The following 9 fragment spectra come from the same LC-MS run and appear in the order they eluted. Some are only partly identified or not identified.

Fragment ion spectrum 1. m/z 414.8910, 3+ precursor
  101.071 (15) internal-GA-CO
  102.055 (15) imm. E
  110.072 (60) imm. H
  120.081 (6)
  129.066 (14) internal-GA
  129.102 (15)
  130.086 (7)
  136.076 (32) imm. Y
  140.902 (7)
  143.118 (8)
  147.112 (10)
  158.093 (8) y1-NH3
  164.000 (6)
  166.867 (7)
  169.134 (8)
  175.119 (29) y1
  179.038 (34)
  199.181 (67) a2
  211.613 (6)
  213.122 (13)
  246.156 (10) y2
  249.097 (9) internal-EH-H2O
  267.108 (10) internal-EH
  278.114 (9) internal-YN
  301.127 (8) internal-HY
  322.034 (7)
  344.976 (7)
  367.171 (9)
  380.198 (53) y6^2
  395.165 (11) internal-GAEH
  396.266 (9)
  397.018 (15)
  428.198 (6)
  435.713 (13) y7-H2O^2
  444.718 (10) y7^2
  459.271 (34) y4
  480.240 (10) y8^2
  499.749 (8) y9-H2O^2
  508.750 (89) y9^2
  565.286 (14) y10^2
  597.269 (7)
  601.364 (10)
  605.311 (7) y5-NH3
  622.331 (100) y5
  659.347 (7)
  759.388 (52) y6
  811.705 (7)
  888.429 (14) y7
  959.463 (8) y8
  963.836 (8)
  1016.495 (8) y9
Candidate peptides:
#1 IIGAEHYNVAR (99%)
Formula: C55H87N17O16 | Bond coverage: 9 of 10 | Observed mass: 1241.651 Da | Cleavage: one end was not made by the enzyme

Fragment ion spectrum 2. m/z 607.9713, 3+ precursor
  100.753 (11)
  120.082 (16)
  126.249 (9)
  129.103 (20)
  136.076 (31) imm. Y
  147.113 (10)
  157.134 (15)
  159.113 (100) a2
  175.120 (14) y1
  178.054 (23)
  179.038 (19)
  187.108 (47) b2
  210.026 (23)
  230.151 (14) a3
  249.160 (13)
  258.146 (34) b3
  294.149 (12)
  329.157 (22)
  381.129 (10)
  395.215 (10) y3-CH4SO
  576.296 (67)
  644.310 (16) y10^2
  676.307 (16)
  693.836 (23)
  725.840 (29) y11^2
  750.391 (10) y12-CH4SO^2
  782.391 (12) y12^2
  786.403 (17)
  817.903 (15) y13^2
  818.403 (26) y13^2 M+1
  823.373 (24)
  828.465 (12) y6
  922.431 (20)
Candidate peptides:
#1 SVAIYSEQDKLQM[+15.9949]HR via the M+1 peak (90%)
Formula: C77H125N23O26S | Bond coverage: 6 of 14 | Observed mass: 1820.892 Da (M+1 peak)

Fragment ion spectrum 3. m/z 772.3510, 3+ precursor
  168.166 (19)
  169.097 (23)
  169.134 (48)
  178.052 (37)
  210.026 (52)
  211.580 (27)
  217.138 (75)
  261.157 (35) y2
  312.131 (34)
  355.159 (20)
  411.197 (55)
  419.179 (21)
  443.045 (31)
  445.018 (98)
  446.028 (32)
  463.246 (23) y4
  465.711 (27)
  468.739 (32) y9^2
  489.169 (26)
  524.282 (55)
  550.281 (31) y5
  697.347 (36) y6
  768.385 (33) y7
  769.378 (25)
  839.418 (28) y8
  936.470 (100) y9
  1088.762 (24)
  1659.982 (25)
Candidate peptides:
#1 IM[+15.9949]METGHRYN[+0.9840]EPAAFSTTNK (85%)
#2 something unlisted (15%)
Formula: C98H151N27O34S2 | Bond coverage: 7 of 19 | Observed mass: 2314.031 Da

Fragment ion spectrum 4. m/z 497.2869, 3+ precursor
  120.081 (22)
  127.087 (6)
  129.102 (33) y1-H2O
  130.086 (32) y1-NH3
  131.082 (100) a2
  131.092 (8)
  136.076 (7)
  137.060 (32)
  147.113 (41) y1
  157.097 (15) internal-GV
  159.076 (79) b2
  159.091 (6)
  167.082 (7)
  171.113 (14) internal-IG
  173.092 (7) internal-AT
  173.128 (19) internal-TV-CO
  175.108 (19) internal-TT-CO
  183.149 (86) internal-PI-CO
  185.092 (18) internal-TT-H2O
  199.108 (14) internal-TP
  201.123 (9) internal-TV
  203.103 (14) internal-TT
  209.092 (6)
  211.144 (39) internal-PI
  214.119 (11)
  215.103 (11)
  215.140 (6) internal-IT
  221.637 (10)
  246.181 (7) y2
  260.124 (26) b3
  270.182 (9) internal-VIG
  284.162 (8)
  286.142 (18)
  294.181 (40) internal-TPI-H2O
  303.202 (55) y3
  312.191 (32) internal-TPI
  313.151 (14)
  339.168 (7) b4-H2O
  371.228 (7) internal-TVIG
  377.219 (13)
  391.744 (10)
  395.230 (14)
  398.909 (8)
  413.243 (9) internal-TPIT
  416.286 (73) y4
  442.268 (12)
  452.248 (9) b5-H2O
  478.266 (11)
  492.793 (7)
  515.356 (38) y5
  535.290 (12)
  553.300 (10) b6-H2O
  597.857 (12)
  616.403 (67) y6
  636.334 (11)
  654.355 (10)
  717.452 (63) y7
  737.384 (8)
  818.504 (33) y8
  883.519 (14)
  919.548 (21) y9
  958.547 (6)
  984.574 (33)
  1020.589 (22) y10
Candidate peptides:
#1 SATPITTTTTVIGVK (99%)
Formula: C65H116N16O23 | Bond coverage: 12 of 14 | Observed mass: 1488.839 Da | Cleavage: one end was not made by the enzyme

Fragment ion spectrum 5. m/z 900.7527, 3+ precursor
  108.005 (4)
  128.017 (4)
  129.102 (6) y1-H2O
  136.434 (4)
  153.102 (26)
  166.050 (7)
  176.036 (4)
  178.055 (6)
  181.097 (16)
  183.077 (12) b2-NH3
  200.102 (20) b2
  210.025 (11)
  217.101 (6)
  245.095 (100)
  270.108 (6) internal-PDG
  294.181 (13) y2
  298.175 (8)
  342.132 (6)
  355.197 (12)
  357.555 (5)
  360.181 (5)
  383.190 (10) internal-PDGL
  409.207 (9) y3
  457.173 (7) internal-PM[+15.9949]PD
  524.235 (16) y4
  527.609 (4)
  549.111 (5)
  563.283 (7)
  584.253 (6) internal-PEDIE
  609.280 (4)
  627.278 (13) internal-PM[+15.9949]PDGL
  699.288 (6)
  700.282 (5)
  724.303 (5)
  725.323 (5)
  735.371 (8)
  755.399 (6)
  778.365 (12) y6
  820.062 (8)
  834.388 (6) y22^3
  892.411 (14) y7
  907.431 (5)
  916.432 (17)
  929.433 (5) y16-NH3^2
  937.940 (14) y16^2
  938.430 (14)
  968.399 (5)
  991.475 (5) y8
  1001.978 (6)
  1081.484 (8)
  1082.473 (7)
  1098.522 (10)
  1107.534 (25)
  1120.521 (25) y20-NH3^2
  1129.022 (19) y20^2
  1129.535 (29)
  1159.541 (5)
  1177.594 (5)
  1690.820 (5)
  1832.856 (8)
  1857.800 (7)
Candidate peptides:
#1 AQPM[+15.9949]PDGLPEDIEDGKVNPR[+0.9840]DDFK (40%)
#2 something unlisted (60%)
Observed mass: 2699.236 Da

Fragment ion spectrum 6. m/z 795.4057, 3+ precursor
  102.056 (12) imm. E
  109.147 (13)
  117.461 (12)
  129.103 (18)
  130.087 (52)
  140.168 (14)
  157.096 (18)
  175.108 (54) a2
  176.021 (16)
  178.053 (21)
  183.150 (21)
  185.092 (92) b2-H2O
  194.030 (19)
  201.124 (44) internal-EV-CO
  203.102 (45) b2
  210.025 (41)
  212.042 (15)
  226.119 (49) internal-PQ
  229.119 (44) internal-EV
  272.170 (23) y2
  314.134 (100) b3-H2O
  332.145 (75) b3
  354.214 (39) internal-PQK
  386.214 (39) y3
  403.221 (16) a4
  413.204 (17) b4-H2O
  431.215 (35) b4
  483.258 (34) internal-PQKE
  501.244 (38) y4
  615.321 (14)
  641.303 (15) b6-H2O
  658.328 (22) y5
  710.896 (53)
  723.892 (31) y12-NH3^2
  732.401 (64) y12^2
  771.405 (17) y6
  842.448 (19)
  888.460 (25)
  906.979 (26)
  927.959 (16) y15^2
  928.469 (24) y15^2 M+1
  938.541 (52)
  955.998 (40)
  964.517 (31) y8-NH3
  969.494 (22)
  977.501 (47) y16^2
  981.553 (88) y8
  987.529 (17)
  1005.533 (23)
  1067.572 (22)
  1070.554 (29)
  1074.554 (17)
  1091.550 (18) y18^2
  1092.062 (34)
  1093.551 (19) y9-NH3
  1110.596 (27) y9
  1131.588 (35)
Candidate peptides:
#1 TTEVVEFDPQKEPLLR[+0.9840]DNPR (90%)
Formula: C104H166N28O36 | Bond coverage: 12 of 19 | Observed mass: 2383.195 Da

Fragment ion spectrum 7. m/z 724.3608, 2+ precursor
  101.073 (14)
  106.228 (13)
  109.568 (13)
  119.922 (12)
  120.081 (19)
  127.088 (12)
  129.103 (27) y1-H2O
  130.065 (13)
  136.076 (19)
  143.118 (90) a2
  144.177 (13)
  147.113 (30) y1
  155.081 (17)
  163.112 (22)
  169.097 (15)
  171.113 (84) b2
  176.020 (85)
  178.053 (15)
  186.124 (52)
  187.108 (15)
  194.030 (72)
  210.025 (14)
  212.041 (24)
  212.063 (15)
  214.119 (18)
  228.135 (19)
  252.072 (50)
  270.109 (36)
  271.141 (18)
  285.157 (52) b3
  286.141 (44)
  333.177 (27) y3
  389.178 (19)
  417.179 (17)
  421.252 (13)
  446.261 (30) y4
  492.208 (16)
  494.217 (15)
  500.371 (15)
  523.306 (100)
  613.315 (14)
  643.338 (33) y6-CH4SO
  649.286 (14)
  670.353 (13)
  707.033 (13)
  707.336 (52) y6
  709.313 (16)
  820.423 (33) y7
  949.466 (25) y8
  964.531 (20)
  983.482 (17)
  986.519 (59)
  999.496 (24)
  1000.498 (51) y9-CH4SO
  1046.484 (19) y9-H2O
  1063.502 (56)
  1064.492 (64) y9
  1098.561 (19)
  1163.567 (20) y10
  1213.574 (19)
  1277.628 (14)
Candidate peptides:
#1 GLNVDQ[+0.9840]LNM[+15.9949]LGEK (95%)
Formula: C60H102N16O23S | Bond coverage: 9 of 12 | Taxon: Homo sapiens | Observed mass: 1446.707 Da

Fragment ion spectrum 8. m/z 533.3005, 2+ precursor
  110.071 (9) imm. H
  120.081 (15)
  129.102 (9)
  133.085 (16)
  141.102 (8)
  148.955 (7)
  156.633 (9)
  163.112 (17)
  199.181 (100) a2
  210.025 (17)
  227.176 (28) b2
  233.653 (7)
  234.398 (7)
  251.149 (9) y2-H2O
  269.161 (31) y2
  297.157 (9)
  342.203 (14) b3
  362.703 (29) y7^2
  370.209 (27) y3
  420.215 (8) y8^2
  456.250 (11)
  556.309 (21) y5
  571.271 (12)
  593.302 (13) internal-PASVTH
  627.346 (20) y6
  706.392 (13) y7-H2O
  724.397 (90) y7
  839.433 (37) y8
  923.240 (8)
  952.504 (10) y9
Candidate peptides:
#1 LLDPASVTHL (99%)
Formula: C48H80N12O15 | Bond coverage: 7 of 9 | Observed mass: 1064.586 Da | Cleavage: one end was not made by the enzyme

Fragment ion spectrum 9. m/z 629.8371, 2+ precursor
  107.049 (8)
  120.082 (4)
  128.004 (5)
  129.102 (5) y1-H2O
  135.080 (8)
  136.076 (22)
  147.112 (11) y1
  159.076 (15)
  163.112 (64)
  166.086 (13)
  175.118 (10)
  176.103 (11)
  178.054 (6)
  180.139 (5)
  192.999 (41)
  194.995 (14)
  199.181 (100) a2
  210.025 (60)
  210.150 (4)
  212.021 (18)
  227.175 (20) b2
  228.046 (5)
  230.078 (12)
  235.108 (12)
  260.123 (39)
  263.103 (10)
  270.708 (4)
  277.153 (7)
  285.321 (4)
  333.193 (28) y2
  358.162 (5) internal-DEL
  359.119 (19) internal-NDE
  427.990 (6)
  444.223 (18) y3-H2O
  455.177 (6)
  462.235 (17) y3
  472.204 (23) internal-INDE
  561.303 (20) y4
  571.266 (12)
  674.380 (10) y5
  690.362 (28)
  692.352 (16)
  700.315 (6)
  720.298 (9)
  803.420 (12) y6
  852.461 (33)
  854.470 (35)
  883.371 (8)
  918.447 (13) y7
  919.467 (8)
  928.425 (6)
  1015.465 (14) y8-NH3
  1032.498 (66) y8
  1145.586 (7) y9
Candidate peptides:
#1 LINDELVEWK (99%)
Formula: C58H91N13O18 | Bond coverage: 9 of 9 | Taxon: Homo sapiens | Observed mass: 1257.660 Da | Cleavage: one end was not made by the enzyme

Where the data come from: Digestion was done with trypsin. Spectra were acquired by HCD fragmentation; the instrument was Q Exactive.